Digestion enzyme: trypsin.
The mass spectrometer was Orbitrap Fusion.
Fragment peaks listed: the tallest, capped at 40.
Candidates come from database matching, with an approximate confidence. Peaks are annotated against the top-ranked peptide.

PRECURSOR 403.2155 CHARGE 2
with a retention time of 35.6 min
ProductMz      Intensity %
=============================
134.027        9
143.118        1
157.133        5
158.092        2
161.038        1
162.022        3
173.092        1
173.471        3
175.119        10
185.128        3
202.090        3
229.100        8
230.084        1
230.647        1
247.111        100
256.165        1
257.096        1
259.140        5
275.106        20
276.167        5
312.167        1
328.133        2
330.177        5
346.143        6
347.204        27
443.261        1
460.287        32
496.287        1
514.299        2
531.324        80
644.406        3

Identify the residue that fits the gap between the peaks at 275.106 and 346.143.
With a residue mass of 71.037, alanine (A) matches the gap of 71.037.

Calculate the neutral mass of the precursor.
804.416 Da, calculated as (m/z − 1.00728) × 2.

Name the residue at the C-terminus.
Arginine [R].

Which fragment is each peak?
175.119 = y1; 276.167 = y2; 347.204 = y3; 460.287 = y4; 230.647 = y4^2; 531.324 = y5; 644.406 = y6; 275.106 = b2; 346.143 = b3; 158.092 = y1-17; 259.140 = y2-17; 330.177 = y3-17; 443.261 = y4-17; 514.299 = y5-17; 257.096 = b2-18; 328.133 = b3-18; 134.027 = a1; 247.111 = a2; 157.133 = int(LA-28); 173.092 = int(AT); 185.128 = int(LA); 256.165 = int(ALA)

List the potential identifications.
C[+58.0055]LALATR (0.99)

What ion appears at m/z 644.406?
That peak, m/z 644.406, is y6: the last 6 residues (LALATR), charge 1+.

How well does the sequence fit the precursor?
Against the calculated m/z of 403.2155, the error is +0.1 ppm.

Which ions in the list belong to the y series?
y1, y2, y3, y4, y5 and y6.

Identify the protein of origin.
Sarcoplasmic/endoplasmic reticulum calcium ATPase 3 (ATP2A3, O77696), residues 561 to 567 (other genes whose proteins hold it: 9).